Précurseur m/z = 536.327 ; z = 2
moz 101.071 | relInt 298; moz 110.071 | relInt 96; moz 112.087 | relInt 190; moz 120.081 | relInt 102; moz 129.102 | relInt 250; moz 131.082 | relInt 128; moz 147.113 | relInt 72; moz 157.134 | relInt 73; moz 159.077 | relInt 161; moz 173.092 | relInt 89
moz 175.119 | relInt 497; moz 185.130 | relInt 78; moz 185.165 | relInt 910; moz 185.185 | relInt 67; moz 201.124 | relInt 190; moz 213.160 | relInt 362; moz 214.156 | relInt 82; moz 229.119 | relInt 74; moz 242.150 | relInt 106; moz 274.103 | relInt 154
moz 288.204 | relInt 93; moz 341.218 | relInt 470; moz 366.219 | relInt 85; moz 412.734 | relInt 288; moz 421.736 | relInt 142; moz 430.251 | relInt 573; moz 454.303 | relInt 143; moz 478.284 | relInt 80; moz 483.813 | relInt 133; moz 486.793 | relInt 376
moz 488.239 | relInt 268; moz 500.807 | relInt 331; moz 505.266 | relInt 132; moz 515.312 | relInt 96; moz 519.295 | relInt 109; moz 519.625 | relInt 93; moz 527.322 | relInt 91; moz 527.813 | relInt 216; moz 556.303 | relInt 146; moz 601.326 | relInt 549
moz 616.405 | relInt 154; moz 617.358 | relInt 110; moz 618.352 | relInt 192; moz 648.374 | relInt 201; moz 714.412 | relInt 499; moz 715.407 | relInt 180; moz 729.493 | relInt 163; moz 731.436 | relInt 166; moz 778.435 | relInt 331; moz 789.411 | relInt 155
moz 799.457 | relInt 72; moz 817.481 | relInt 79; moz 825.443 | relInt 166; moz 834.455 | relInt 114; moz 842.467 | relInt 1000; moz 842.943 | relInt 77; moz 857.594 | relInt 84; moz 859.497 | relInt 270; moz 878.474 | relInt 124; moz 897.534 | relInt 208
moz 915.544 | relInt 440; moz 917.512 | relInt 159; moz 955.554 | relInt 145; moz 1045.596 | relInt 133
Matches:
1. VIQILC[+71.0371]RR (fair, 75%)
Observed mass: 1070.639 Da
Peak annotations:
175.12  y1
505.27  y3
618.35  y4
731.44  y5
366.22  y5 2+
859.50  y6
430.25  y6 2+
486.79  y7 2+
213.16  b2
341.22  b3
454.30  b4
897.53  b7
488.24  y3-NH3
601.33  y4-NH3
714.41  y5-NH3
842.47  y6-NH3
421.74  y6-NH3 2+
955.55  y7-NH3
478.28  y7-NH3 2+
185.17  a2
527.32  prec-H2O 2+
527.81  prec-NH3 2+
214.16  internal-IQ-CO
242.15  internal-IQ
101.07  imm Q
112.09  imm R-NH3

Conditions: The sample was sourced from Akkermansia muciniphila ATCC BAA-835. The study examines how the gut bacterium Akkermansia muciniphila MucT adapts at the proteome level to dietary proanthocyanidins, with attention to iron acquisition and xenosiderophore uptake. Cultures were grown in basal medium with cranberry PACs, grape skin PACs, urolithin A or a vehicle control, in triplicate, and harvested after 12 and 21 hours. The sample: strain: MucT (ATCC BAA-835); material: cells; medium: basal medium; treatment: vehicle control; time: 12 h. Proteolysis was carried out with trypsin. The peptide ions were fragmented by HCD; the mass spectrometer was Orbitrap Exploris 480.